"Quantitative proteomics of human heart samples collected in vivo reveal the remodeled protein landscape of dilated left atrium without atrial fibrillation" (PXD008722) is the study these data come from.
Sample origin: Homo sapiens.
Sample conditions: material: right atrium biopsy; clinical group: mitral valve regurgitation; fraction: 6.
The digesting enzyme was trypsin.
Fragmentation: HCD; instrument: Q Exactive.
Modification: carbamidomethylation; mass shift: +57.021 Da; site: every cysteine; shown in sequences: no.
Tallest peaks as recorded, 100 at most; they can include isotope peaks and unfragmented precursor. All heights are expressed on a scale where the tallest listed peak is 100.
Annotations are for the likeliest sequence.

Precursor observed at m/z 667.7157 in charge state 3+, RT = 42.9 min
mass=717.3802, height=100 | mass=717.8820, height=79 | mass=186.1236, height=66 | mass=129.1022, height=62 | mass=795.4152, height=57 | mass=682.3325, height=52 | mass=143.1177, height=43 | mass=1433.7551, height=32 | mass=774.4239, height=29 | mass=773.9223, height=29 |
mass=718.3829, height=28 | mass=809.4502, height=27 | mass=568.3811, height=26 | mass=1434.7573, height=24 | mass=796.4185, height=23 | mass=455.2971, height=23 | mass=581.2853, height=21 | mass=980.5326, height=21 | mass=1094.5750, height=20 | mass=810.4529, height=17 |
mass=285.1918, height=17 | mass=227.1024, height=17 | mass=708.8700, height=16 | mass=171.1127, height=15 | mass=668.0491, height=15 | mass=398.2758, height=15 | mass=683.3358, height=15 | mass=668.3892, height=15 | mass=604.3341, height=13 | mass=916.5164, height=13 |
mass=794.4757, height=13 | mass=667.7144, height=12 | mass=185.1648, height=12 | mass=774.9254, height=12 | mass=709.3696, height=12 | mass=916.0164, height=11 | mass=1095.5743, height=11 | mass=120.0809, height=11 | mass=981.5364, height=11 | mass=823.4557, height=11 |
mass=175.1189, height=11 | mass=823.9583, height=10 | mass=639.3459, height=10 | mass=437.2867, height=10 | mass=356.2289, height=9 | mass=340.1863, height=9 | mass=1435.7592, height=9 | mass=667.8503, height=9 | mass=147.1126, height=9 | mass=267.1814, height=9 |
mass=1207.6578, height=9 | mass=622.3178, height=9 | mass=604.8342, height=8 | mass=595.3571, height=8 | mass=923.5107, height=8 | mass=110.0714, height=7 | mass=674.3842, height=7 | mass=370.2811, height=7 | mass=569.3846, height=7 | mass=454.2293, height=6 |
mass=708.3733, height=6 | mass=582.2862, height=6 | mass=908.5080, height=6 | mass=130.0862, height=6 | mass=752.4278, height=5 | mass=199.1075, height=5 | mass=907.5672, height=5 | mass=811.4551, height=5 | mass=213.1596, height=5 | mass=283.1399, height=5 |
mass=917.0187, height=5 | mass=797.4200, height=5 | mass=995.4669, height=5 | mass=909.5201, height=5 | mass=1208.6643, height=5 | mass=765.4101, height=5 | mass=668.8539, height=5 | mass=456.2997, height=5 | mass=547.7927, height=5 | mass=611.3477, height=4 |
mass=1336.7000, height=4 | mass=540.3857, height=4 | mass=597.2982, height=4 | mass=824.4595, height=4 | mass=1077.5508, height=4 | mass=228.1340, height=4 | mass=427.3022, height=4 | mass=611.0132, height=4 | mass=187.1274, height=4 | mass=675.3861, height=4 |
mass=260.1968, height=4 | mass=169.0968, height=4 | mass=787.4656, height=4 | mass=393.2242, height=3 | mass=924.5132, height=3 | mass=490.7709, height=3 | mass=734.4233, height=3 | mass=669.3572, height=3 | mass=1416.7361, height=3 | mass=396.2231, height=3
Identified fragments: y1 +R (175.1189); y3 +AF (393.2242); y5 +GM (581.2853); y6 +T (682.3325); y7 +L (795.4152); y8 +K (923.5107); y9 +G (980.5326); y9++ (490.7709); y10 +N (1094.5750); y10++ (547.7927); y11 +L (1207.6578); y11++ (604.3341); y12 +E (1336.7000); y13 +P (1433.7551); y13++ (717.3802); y14++ +I (773.9223); y15++ +V (823.4557); y17++ +GK (916.0164); y17+++ (611.0132); b2 +AV (171.1127); b3 +G (228.1340); b4 +K (356.2289); b5 +V (455.2971); b6 +I (568.3811); b8 +PE (794.4757); b9 +L (907.5672); y10-NH3 (1077.5508); y13-NH3 (1416.7361); y13-H2O++ (708.3733); y13-NH3++ (708.8700); y14-NH3++ (765.4101); b5-H2O (437.2867); a2 (143.1177); a5 (427.3022); a6 (540.3857); prec+++ (667.7144); internal-VI-CO (185.1648); internal-GK (186.1236); internal-PE-CO (199.1075); internal-VI (213.1596); internal-PE (227.1024); internal-VGK (285.1918); internal-IPE (340.1863); internal-GKVI (398.2758); internal-PELN (454.2293); internal-PELNGK (639.3459); immonium F (120.0809); internal-GK 13C (187.1274); b5 13C (456.2997); b6 13C (569.3846); y5 13C (582.2862); y11++ 13C (604.8342); y17+++ 13C (611.3477); prec+++ 13C (668.0491); prec+++ 13C2 (668.3892); y6 13C (683.3358); y13-NH3++ 13C (709.3696); y13++ 13C (717.8820); y13++ 13C2 (718.3829); y14++ 13C (774.4239); y14++ 13C2 (774.9254); y7 13C (796.4185); y7 13C2 (797.4200); y15++ 13C (823.9583); y15++ 13C2 (824.4595); y17++ 13C (916.5164); y17++ 13C2 (917.0187); y8 13C (924.5132); y9 13C (981.5364); y10 13C (1095.5743); y11 13C (1208.6643); y13 13C (1434.7573); y13 13C2 (1435.7592)
Suggested sequence: AVGKVIPELNGKLTGMAFR
Probability: 99%
Elemental formula: C90H153N25O24S | Mass error: +0.6 ppm | Backbone bonds with an ion: 15 of 18 | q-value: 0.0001 | From protein: Glyceraldehyde-3-phosphate dehydrogenase (GAPDH, P04406) | Species: Homo sapiens | Measured neutral mass: 2000.125 Da | Residues whose order the peaks leave open: A1-V2, G15-M16, A17-F18